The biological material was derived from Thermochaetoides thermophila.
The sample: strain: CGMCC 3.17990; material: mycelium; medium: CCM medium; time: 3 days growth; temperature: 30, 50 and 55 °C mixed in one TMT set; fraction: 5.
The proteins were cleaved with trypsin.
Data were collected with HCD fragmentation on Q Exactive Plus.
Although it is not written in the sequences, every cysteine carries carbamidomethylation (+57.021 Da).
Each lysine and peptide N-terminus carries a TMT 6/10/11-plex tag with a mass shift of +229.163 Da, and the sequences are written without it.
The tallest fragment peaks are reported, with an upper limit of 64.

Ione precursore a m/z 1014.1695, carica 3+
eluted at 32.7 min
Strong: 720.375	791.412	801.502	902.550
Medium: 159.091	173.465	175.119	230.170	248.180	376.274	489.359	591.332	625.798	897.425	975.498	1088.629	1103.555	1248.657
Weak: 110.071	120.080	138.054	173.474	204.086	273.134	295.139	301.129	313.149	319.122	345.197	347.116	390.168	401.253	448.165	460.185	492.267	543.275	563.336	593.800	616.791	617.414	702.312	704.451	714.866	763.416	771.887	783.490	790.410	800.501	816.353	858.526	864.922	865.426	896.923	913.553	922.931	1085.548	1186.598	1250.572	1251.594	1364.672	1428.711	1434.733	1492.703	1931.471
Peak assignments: 376.274 -> y1+, 489.359 -> y2+, 617.414 -> y3+, 704.451 -> y4+, 801.502 -> y5+, 401.253 -> y5++, 902.550 -> y6+, 1088.629 -> y7+, 1248.657 -> y8+, 1434.733 -> y9+, 345.197 -> b1+, 492.267 -> b2+, 591.332 -> b3+, 720.375 -> b4+, 791.412 -> b5+, 975.498 -> b7+, 1103.555 -> b8+, 1492.703 -> b11+, 783.490 -> y5-H2O+, 1085.548 -> b8-H2O+, 1186.598 -> b9-CH4SO+, 1428.711 -> b11-CH4SO+, 563.336 -> a3+, 763.416 -> a5+, 273.134 -> int(NW-CO), 295.139 -> int(PSQ-H2O), 301.129 -> int(NW), 313.149 -> int(PSQ), 319.122 -> int(WC-CO), 347.116 -> int(WC), 390.168 -> int(M(+15.99)LE), 448.165 -> int(CWT), 460.185 -> int(PSQM(+15.99)), 702.312 -> int(PSQM(+15.99)LE), 120.080 -> F immonium, 159.091 -> W immonium, 230.170 -> intact tag
Peptide: DFVEAPSQM(+15.99)LENWCWTPSQLK
Reliability: 99%
Modifications: oxidation on M9 | Elemental formula: C131[13C]8H208N30[15N]2O40S2 | Theoretical neutral mass: 3039.4876 Da | Backbone bonds with an ion: 17 of 20 | From protein: Metalloendopeptidase-like protein (CTHT_0036690, G0S7K9) | Position in protein: 530-550 | Residues the ladder does not order: P6-S7, M9-E11